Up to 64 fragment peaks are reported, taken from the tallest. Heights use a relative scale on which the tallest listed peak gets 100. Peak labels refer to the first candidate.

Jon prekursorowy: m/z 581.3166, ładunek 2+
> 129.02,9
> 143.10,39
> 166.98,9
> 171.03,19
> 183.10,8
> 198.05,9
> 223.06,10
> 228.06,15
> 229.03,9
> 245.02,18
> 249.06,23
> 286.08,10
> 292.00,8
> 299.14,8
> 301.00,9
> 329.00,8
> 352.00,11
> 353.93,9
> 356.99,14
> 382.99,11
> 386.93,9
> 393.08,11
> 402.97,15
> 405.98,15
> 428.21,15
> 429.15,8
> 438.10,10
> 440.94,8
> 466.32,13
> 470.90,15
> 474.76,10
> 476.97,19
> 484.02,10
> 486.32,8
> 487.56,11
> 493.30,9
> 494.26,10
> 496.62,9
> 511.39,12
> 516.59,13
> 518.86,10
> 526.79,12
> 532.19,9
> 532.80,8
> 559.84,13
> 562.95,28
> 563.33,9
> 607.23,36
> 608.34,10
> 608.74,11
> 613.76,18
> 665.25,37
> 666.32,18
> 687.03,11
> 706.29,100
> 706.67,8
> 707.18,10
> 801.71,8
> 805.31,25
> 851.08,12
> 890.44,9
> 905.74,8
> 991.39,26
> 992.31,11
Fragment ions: 706.29 [y6]; 805.31 [y7]; 991.39 [y9]; 171.03 [b2]; 228.06 [b3]; 356.99 [b4]; 428.21 [y4-18]; 438.10 [b5-18]; 143.10 [a2]; 329.00 [a4]; 992.31 [y9 M+1]
Likeliest peptide: GLGEVPYSALR 0.90
PTMs: none; Share of listed intensity explained: 30%; Bonds covered: 4 of 10; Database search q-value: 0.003; Source protein: Hydrogenase maturation factor HypD (hypD, P31903); Neutral mass: 1160.619 Da; Order taken from the database: G1-L2, P6-R11

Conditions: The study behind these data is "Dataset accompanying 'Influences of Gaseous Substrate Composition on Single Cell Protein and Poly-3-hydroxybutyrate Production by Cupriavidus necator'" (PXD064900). Organism: Cupriavidus necator H16. Recorded for this sample: strain: H16 (ATCC 17699); material: cell pellet; medium: defined minimal medium DSM 55 modified. The proteins had been digested by trypsin. MS used: Orbitrap Fusion Lumos. Low-resolution MS/MS; allow 0.5 m/z on fragment masses.